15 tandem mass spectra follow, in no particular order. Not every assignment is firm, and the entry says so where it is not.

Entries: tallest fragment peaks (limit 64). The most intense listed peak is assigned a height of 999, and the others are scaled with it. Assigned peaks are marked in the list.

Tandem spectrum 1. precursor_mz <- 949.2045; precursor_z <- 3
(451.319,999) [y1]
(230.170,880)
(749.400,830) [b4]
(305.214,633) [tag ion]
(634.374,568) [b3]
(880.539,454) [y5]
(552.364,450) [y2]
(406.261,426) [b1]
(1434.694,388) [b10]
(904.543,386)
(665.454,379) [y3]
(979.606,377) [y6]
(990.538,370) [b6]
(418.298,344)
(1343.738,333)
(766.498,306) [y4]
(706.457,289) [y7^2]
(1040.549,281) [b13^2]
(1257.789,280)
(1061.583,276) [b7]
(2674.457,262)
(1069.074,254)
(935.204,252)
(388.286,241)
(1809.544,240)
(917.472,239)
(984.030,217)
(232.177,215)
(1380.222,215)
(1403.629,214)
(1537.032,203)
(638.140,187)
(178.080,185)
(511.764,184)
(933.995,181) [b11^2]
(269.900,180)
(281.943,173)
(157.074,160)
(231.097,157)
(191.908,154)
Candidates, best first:
* [TMTpro]-TLDDLQAEEDK[TMTpro]VNTLTK[TMTpro], 99%
Error: +0.5 ppm
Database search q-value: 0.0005
Peptide ends: one end was not made by the enzyme
Residues whose order the peaks leave open: L2-D3, L5-Q6, E8-D10

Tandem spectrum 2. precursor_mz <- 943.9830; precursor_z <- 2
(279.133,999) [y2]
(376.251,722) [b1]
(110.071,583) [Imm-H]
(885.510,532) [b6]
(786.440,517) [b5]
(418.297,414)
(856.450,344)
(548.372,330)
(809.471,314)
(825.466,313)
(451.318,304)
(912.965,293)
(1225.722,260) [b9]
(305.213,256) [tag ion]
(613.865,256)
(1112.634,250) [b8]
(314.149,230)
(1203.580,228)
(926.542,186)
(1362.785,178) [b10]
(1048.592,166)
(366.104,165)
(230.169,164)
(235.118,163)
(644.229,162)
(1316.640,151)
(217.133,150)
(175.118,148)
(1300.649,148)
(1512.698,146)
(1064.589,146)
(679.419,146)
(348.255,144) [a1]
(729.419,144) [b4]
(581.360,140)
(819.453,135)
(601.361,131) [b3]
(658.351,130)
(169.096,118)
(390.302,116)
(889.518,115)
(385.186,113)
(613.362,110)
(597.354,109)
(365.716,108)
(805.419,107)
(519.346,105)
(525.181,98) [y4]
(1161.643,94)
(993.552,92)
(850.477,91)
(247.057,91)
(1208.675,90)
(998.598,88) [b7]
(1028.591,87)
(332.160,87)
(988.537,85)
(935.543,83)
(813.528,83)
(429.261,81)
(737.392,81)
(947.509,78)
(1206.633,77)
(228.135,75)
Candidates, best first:
* [+304.2071]-APQQGVLNLHPC[+45.9877]PY, 90%

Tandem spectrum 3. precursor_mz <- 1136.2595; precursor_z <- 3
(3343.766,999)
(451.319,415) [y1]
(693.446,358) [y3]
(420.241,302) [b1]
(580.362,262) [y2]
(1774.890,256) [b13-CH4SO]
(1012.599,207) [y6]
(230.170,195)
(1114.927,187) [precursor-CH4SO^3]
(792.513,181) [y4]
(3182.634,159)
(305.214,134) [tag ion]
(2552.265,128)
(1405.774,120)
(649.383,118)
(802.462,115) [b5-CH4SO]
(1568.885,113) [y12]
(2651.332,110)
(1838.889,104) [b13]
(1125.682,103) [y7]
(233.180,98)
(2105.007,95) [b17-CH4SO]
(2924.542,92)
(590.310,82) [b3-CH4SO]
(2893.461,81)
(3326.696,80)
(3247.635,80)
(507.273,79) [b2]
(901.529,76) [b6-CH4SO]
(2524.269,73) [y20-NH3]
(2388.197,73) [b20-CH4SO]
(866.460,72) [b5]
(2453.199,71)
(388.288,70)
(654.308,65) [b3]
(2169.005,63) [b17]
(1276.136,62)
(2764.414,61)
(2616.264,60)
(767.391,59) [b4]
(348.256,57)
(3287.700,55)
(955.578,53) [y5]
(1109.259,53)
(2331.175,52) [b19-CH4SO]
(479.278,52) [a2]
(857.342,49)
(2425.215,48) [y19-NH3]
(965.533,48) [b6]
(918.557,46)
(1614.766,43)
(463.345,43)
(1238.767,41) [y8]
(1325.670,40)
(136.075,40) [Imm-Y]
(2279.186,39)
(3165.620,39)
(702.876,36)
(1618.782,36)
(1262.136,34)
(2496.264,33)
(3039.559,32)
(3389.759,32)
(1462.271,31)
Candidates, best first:
* [TMTpro]-DSM[Oxidation]IVVW[Dioxidation]ERPASDGGSEILGYVLEK[TMTpro], 80%

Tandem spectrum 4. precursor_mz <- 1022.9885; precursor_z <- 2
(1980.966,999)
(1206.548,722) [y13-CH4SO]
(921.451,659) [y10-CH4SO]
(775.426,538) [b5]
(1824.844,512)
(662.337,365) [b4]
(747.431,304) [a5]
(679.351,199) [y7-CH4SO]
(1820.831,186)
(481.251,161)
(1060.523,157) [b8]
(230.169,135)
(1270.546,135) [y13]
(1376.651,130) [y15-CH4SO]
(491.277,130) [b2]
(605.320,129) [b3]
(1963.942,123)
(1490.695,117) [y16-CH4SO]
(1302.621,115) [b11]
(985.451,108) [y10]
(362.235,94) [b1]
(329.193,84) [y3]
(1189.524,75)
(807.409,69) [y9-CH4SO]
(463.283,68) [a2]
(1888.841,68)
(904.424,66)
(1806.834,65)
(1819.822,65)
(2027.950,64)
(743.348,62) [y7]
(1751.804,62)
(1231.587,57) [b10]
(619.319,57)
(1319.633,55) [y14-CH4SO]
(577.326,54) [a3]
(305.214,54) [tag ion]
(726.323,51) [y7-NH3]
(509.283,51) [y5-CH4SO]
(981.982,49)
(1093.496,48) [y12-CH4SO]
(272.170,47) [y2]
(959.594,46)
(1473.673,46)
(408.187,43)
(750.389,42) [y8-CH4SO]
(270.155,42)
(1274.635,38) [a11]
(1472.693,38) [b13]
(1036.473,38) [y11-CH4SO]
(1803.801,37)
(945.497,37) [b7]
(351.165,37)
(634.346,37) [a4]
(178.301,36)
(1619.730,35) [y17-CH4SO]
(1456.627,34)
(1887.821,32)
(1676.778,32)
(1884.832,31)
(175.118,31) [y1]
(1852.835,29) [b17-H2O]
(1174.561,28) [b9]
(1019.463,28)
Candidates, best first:
* [TMTpro]-GENGLP[Oxidation]GDNGAP[Oxidation]GPM[Oxidation]GPR, 65%
* [TMTpro]-GENGLP[Oxidation]GDNGAP[Oxidation]GP[Oxidation]MGPR, 10%
Localization is not certain.

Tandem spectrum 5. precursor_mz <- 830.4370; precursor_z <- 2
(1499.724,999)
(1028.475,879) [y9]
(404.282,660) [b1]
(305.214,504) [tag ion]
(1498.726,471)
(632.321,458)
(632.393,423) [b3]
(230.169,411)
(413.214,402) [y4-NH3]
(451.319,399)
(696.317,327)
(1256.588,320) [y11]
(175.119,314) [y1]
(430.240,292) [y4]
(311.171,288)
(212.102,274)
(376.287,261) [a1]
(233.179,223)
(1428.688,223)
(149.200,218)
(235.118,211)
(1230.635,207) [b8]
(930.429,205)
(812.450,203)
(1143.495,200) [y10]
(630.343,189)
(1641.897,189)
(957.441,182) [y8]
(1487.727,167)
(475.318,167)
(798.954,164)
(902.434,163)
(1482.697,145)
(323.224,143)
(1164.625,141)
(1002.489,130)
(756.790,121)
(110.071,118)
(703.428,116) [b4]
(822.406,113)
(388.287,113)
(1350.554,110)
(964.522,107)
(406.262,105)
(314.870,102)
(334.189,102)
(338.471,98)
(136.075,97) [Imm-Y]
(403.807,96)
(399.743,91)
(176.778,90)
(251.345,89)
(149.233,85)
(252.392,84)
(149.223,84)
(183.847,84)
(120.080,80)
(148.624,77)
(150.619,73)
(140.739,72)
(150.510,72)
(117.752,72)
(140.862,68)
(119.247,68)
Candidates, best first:
* [TMTpro]-VLDASW[Trp->Kynurenin]YSPGTR, 85%
Error: +0.3 ppm
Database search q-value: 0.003
Residues whose order the peaks leave open: S5-S8, P9-T11

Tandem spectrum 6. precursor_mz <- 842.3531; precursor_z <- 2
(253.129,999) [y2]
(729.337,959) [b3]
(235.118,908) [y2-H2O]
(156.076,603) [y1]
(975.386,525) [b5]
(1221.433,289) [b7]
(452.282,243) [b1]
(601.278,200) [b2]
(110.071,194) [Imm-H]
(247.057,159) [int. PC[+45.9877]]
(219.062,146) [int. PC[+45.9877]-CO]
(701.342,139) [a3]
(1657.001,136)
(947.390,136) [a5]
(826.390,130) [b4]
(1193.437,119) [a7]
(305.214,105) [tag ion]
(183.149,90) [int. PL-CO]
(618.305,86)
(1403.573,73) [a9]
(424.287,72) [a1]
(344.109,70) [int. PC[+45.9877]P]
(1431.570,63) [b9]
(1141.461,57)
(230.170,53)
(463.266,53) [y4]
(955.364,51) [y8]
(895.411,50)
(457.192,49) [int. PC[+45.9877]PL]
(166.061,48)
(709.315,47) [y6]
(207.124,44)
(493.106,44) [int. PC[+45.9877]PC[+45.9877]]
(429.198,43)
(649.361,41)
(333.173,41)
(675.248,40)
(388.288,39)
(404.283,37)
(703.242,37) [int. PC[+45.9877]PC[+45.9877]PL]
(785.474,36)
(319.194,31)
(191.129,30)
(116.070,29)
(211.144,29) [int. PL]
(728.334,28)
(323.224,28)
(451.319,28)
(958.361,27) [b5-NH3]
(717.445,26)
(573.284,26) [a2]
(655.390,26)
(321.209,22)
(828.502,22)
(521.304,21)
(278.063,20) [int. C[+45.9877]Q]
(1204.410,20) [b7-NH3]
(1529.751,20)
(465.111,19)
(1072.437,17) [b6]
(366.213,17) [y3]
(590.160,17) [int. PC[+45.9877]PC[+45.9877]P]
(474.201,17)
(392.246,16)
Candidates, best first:
* [+304.2071]-FC[+45.9877]QPC[+45.9877]PC[+45.9877]PLPH, 90%

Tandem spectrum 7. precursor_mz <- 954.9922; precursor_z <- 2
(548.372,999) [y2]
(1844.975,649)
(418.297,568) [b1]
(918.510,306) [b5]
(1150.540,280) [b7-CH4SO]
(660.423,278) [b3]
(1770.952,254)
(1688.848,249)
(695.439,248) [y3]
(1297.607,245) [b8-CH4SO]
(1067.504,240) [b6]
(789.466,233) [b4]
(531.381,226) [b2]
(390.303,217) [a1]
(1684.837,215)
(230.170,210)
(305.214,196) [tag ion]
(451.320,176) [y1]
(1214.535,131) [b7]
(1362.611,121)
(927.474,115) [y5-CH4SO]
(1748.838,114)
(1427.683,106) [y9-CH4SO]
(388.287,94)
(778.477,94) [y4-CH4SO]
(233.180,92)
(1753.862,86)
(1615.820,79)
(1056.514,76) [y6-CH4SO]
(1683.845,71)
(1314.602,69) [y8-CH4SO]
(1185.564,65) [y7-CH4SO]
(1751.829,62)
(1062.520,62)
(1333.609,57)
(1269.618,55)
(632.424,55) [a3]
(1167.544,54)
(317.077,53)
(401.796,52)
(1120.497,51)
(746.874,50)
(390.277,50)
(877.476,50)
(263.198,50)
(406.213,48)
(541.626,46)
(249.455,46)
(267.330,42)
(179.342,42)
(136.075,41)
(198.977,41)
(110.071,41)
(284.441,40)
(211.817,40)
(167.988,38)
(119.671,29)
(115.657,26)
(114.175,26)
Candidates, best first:
* [+304.2071]-ILEEEC[+45.9877]M[+15.9949]FPK[+304.2071], 90%

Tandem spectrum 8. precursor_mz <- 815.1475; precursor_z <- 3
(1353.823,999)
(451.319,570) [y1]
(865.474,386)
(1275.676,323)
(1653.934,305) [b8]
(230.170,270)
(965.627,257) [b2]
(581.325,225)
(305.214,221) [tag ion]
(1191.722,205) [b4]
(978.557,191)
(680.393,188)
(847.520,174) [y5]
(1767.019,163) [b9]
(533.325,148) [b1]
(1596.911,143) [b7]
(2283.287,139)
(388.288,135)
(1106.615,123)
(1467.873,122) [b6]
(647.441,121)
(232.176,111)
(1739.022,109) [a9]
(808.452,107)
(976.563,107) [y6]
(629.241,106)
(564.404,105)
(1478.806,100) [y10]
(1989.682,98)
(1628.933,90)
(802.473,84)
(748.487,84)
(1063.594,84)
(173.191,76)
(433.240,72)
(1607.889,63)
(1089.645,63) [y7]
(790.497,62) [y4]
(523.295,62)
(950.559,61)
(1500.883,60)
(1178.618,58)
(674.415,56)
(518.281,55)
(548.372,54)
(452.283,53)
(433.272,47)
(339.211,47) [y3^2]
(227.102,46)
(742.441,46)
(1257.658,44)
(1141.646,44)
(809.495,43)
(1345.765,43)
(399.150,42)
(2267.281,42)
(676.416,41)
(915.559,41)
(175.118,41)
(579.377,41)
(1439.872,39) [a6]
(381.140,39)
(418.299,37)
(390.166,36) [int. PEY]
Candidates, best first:
* [TMTpro]-K[Succinyl]K[TMTpro]PEYLEGLPEK[TMTpro], 90%
Error: +0.6 ppm
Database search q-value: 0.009
Residues whose order the peaks leave open: P3-E4, P10-E11

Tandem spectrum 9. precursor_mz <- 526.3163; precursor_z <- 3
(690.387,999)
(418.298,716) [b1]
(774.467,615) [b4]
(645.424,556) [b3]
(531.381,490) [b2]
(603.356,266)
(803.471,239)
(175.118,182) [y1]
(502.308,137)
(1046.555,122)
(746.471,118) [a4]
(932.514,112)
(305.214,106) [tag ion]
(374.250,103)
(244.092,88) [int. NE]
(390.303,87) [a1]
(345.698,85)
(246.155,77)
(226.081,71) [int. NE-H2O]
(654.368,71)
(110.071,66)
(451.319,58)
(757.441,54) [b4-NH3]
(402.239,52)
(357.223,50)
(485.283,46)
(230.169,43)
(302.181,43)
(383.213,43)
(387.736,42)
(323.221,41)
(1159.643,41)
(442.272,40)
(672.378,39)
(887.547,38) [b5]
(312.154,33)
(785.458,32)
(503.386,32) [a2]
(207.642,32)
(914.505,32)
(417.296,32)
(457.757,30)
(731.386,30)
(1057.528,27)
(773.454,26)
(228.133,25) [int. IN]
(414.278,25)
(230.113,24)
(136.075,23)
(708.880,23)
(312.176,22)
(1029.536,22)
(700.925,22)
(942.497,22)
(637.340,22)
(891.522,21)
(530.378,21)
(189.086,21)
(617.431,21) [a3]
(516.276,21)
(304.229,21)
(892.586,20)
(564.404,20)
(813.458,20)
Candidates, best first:
* [TMTpro]-LINELTAQRGR at M+2, 98%
Residues whose order the peaks leave open: T6-G10

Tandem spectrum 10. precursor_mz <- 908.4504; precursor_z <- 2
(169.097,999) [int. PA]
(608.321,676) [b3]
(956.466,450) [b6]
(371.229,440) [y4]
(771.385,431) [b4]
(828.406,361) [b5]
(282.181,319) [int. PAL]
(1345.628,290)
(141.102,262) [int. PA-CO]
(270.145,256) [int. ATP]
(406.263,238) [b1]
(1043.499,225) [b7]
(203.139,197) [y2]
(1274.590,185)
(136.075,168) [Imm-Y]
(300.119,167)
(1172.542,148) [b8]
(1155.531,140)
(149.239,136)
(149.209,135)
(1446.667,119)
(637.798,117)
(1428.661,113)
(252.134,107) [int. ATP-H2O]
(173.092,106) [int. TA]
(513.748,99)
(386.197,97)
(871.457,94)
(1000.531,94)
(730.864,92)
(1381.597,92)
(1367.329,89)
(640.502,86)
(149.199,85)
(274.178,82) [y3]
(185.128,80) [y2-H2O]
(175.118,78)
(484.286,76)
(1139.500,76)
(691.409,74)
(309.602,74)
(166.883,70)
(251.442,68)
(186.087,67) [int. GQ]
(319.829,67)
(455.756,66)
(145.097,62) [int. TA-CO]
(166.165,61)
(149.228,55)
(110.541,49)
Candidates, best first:
* [TMTpro]-TSDYGQSETATPALA, 99%
Error: +0.2 ppm
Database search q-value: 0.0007
Peptide ends: one end was not made by the enzyme
Residues whose order the peaks leave open: S2-D3, T9-T11, L14-A15

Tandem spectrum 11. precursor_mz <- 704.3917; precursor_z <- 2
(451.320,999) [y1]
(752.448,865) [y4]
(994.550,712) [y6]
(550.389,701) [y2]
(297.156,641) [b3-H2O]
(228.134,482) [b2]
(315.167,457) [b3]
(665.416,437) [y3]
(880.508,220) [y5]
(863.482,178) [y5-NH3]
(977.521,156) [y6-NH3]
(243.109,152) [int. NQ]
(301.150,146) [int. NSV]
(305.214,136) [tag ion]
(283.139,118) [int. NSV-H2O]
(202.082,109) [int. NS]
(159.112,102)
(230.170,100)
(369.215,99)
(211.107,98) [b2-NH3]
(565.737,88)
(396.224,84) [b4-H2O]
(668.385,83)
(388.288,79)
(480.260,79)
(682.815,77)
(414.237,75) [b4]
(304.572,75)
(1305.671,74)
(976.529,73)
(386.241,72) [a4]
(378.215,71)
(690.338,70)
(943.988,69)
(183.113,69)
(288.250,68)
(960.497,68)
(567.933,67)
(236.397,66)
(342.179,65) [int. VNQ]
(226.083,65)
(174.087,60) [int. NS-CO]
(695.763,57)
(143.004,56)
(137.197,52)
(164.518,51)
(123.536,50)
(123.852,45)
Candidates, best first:
* INSVNQSDVK[TMTpro], 99%
Error: -0.1 ppm
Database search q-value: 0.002
Residues whose order the peaks leave open: I1-N2

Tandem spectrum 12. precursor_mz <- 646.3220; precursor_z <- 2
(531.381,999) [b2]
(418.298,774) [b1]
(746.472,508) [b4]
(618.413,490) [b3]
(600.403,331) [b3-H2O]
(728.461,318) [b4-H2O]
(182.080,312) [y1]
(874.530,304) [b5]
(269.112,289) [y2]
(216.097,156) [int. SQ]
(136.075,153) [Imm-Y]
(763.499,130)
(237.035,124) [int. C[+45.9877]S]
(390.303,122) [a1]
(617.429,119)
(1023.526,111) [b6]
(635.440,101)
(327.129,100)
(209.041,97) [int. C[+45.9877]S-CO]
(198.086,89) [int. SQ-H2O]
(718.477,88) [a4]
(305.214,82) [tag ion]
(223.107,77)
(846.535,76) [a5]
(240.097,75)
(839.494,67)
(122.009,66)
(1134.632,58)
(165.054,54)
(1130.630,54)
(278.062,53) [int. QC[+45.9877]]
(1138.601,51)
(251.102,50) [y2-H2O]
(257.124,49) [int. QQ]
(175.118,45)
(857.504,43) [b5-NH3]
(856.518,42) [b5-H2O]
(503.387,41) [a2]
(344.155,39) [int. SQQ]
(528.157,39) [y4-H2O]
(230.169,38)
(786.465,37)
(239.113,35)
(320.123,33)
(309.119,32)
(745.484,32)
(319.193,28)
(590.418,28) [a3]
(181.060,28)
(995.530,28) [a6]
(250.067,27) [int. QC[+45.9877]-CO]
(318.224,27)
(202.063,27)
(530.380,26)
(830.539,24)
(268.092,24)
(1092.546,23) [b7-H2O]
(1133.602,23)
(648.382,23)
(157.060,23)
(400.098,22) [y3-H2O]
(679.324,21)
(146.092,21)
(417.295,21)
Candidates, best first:
* [+304.2071]-LLSQQC[+45.9877]SY, 90%

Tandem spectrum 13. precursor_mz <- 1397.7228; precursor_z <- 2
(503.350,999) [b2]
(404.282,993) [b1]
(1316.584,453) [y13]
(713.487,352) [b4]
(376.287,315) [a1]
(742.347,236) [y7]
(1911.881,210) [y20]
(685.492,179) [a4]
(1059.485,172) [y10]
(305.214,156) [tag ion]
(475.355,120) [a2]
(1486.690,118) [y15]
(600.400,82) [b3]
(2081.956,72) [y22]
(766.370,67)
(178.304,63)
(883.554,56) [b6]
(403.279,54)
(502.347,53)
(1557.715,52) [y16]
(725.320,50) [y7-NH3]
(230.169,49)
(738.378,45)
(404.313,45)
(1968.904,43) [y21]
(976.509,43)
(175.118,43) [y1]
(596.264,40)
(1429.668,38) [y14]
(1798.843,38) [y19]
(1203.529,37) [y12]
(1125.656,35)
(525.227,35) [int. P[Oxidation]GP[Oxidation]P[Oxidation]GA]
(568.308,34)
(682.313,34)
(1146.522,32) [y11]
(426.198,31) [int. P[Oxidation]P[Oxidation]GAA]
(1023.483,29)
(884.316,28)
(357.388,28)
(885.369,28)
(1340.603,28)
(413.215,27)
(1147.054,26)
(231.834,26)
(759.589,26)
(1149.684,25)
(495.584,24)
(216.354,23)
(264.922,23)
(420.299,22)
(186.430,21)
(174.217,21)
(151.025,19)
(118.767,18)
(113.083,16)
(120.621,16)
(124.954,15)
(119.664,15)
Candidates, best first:
* [TMTpro]-VVPLP[Oxidation]GP[Oxidation]P[Oxidation]GAAGLP[Oxidation]GSP[Oxidation]GFP[Oxidation]GPQGDR, 70%

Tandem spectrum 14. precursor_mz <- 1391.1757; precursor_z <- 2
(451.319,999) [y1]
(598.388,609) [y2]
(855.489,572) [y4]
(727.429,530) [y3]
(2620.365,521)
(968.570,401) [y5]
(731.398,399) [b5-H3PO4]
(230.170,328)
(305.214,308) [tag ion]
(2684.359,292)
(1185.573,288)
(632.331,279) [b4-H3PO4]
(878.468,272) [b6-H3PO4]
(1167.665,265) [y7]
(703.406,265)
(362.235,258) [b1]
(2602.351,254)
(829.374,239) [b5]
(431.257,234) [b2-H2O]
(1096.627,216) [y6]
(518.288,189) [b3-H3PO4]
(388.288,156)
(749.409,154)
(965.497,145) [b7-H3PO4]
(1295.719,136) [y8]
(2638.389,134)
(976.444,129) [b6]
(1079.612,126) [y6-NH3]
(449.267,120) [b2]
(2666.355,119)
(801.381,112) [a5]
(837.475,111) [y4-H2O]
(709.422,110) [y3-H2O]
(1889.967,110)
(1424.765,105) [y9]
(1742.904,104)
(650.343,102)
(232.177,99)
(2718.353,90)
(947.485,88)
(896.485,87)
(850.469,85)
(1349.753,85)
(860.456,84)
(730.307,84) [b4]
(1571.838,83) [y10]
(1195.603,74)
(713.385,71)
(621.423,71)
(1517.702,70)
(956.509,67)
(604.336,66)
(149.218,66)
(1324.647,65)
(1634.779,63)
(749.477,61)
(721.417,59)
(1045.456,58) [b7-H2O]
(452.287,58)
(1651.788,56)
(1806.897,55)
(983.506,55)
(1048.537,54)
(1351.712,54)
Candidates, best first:
* [TMTpro]-GSS[Phospho]NVFSM[Oxidation]FEQAQIQEFK[TMTpro], 80%
* [TMTpro]-GS[Phospho]SNVFSM[Oxidation]FEQAQIQEFK[TMTpro], 15%
Localization is not certain.

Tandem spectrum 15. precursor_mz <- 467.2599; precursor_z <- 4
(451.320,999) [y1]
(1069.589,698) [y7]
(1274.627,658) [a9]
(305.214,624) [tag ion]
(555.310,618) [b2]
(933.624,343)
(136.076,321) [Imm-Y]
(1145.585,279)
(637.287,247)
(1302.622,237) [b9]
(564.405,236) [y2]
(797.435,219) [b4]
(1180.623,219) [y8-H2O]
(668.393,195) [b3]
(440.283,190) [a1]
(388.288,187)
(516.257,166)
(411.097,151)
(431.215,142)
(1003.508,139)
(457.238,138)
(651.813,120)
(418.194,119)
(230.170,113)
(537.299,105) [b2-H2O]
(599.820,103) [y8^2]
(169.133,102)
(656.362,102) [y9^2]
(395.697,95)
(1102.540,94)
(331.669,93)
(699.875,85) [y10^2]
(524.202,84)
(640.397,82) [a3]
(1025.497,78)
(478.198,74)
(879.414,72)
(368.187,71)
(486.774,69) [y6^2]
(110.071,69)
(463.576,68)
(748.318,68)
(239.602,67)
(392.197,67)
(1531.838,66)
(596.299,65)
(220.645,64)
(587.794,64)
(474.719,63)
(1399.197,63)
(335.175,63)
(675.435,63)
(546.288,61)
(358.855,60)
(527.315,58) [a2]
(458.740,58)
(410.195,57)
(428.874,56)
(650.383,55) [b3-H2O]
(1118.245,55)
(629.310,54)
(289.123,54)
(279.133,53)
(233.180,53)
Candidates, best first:
* [TMTpro]-YSLEPVAAELK[TMTpro] and a calcium ion in place of two protons (+37.947 Da), position not fixed by the fragments, 90%

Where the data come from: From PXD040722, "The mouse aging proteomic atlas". The sample is from Mus musculus. Tissue pulverised in liquid nitrogen; whole-tissue lysate in Laemmli buffer or low-soluble fraction after SDS/water washes; S-Trap trypsin digestion, TMT16plex labelling, high-pH RP fractionation; nano-LC C18 on Orbitrap Fusion Lumos, positive DDA. Proteins were subjected to digestion with trypsin. The instrument in this experiment was Orbitrap Fusion Lumos.